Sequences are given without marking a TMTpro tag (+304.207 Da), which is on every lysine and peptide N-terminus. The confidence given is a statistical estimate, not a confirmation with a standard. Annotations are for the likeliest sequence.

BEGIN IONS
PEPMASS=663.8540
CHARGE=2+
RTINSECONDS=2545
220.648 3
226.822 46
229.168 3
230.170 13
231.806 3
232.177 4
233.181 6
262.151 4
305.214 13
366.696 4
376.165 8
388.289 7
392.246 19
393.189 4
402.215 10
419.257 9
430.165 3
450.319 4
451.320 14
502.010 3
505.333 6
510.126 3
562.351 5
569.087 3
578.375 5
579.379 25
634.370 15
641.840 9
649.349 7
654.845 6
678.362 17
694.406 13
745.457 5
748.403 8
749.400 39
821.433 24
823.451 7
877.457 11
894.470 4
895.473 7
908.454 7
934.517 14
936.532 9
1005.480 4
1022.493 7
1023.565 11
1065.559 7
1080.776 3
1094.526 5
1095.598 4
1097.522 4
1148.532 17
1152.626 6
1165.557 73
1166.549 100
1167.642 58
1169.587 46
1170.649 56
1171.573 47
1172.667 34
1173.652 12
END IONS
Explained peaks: 262.151 = y2; 393.189 = y3; 678.362 = y6; 908.454 = y8; 419.257 = b1; 649.349 = b3; 821.433 = b5; 934.517 = b6; 1065.559 = b7; 376.165 = y3-NH3; 654.845 = p-H2O^2; 305.214 = whole tag
Rank 1: NTETAIMSR
Reliability: 90%
PTMs: only the fixed ones
Chemical formula: C48[13C]7H96N14[15N]2O19S
Explained intensity: 13%
Residues whose order the peaks leave open: T2-E3, T4-A5, S8-R9

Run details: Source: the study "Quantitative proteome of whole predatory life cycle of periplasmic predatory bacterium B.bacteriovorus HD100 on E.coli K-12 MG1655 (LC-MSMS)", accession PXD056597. Derived from Bdellovibrio bacteriovorus HD100. Sample conditions: strain: HD100 and K-12 MG1655; material: cell pellet; genotype: wild type; medium: Ca/HEPES buffer. The digesting enzyme was trypsin. Instrument used: Orbitrap Fusion Lumos.